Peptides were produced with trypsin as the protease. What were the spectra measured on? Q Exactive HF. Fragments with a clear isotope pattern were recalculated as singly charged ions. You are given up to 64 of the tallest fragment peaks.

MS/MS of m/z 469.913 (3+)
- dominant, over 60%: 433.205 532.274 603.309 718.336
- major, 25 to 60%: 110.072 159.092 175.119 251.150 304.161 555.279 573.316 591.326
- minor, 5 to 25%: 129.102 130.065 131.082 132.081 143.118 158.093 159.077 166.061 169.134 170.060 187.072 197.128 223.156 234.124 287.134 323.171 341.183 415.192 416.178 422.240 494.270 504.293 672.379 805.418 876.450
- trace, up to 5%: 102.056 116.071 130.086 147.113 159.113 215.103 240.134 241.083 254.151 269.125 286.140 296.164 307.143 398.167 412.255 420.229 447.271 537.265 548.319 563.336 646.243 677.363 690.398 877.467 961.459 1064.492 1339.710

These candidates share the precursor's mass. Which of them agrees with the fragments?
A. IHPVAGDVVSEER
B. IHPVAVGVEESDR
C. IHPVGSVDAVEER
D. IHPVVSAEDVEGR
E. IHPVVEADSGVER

Answer: C

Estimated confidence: 0.99
Peak identities: 175.12: y1, 304.16: y2, 433.21: y3, 532.27: y4, 603.31: y5, 718.34: y6, 961.46: y9, 251.15: b2, 447.27: b4, 504.29: b5, 591.33: b6, 296.16: b6²⁺, 690.40: b7, 805.42: b8, 876.45: b9, 158.09: y1-NH3, 287.13: y2-NH3, 415.19: y3-H2O, 416.18: y3-NH3, 573.32: b6-H2O, 672.38: b7-H2O, 223.16: a2, 159.08: internal DA-CO, 169.13: internal PV-CO, 187.07: internal DA, 197.13: internal PV, 215.10: internal VD, 254.15: internal PVG, 286.14: internal VDA, 341.18: internal PVGS, 555.28: internal PVGSVD, 102.06: imm(E), 110.07: imm(H)